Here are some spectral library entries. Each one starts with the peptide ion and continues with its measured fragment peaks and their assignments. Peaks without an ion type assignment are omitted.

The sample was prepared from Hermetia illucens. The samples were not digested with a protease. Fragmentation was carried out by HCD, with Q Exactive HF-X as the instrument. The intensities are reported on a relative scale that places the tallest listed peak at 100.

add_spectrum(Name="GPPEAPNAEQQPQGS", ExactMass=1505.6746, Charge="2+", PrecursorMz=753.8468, mz=np.array([127.087, 145.060, 155.081, 252.136, 273.120, 274.103, 283.139, 291.130, 298.141, 324.156, 354.177, 370.171, 371.157, 381.176, 388.182, 412.183, 452.216, 498.226, 540.241, 663.307, 668.300, 734.346, 863.393, 991.446, 1102.480, 1119.507]), intensity=np.array([23, 6, 28, 7, 11, 6, 22, 9, 6, 12, 8, 12, 26, 13, 100, 11, 31, 8, 10, 6, 22, 9, 11, 8, 8, 22]), ann=["a(2)", "y(2)-H2O", "b(2)", "b(3)", "y(3)-H2O", "y(3)-NH3", "int(APN)", "y(3)", "int(PEA)", "int(PPE)", "int(QQP)", "y(4)-H2O", "y(4)-NH3", "b(4)", "y(4)", "int(EAPN)", "b(5)", "y(5)-H2O", "int(PNAEQ)", "b(7)", "int(PNAEQQ)", "b(8)", "b(9)", "b(10)", "b(11)-NH3", "b(11)"])
Confidence in the match: very strong, 99%

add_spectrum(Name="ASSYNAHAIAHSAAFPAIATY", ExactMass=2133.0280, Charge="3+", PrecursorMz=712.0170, mz=np.array([157.133, 159.077, 169.097, 173.092, 181.108, 182.081, 185.128, 209.103, 265.117, 282.181, 283.129, 316.167, 336.156, 353.218, 562.266, 605.786, 617.325, 632.301, 641.302, 676.821, 731.313, 741.356, 750.355, 798.884, 802.341, 825.400, 834.400, 915.434, 986.461, 1123.525, 1352.616, 1499.709]), intensity=np.array([7, 6, 32, 21, 10, 80, 7, 47, 10, 18, 50, 12, 24, 13, 9, 15, 10, 17, 25, 100, 7, 10, 80, 17, 7, 9, 64, 13, 10, 9, 11, 17]), ann=["int(AI-CO)", "b(2)", "int(PA)", "int(AT)", "int(AH-CO)", "y(1)", "int(AI)", "int(AH)", "y(2)-H2O", "int(PAI)", "y(2)", "int(AFP)", "y(3)-H2O", "int(PAIA)", "b(11)^2+", "b(12)^2+", "y(6)-H2O", "b(13)-H2O^2+", "b(13)^2+", "b(14)^2+", "b(7)", "b(15)-H2O^2+", "b(15)^2+", "b(16)^2+", "b(8)", "b(17)-H2O^2+", "b(17)^2+", "b(9)", "b(10)", "b(11)", "b(14)", "b(15)"])
Confidence in the match: very strong, 99%